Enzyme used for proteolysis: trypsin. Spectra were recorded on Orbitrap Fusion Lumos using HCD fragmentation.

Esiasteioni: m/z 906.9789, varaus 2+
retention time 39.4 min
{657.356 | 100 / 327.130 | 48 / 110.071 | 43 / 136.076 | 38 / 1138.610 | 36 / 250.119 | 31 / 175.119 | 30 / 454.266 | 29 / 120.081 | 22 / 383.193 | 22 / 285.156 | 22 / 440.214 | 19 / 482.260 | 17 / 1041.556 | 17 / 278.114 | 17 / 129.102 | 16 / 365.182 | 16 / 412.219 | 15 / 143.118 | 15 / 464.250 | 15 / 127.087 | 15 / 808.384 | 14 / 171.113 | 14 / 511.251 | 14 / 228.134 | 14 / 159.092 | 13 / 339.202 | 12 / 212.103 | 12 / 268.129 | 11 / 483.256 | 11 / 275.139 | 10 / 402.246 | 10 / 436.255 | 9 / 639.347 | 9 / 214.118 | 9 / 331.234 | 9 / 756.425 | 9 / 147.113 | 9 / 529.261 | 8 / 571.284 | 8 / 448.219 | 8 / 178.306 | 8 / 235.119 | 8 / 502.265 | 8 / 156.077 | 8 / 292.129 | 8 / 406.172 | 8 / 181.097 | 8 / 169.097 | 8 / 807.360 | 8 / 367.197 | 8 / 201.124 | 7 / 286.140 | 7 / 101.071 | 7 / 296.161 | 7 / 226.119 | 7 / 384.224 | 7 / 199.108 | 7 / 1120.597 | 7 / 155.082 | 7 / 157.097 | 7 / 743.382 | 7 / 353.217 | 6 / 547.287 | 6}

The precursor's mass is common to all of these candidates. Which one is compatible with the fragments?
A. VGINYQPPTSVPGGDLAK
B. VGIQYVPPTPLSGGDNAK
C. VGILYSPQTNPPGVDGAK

A, VGINYQPPTSVPGGDLAK. The matched b and y ions number 9 for A, 2 for B and 2 for C.

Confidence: 99%
Labelled peaks:
m/z 101.071: Imm-Q
m/z 129.102: a2
m/z 136.076: Imm-Y
m/z 147.113: y1
m/z 157.097: b2
m/z 201.124: y2-NH3
m/z 212.103: internal PGG
m/z 268.129: internal PTS-H2O
m/z 285.156: internal GIN
m/z 286.140: internal PTS
m/z 296.161: internal PPT
m/z 327.130: internal PGGD
m/z 331.234: y3
m/z 367.197: b4-NH3
m/z 383.193: internal PPTS
m/z 384.224: b4
m/z 406.172: internal NYQ
m/z 440.214: internal PGGDL
m/z 448.219: internal GINY
m/z 482.260: internal PPTSV
m/z 511.251: internal PGGDLA
m/z 547.287: b5
m/z 639.347: y7-H2O
m/z 657.356: y7
m/z 756.425: y8
m/z 1041.556: y11
m/z 1120.597: y12-H2O
m/z 1138.610: y12